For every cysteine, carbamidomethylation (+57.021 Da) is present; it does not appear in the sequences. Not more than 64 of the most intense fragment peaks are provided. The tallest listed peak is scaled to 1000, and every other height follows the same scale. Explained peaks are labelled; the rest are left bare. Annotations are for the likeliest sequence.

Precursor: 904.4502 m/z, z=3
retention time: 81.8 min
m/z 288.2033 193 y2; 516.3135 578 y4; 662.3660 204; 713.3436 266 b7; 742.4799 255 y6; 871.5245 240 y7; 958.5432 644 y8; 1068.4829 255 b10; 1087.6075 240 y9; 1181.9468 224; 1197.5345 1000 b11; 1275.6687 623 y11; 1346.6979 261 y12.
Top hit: KGTPAEEPEEEPAASTESELLVEIR
How sure: 0.90
Modified residues: none; Elemental formula: C115H187N29O46; Calculated monoisotopic mass: 2710.3185 Da; Matched intensity: 91%; Cleavages seen: 11 of 24; From protein: Large conductance mechanosensitive channel protein MscL (mscL, A0ACD4B3H7); Residues: 107-131; Precursor neutral mass: 2710.329 Da; Order not fixed by the main ion series: K1-E7, P8-E10, P12-A13, S15-T16, V22-E23, I24-R25

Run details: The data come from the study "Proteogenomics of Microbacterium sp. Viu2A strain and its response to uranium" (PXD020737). Origin (species): Microbacterium sp. Recorded for this sample: strain: Viu2A. Protein cleavage by trypsin. The measurements were made on Q Exactive HF.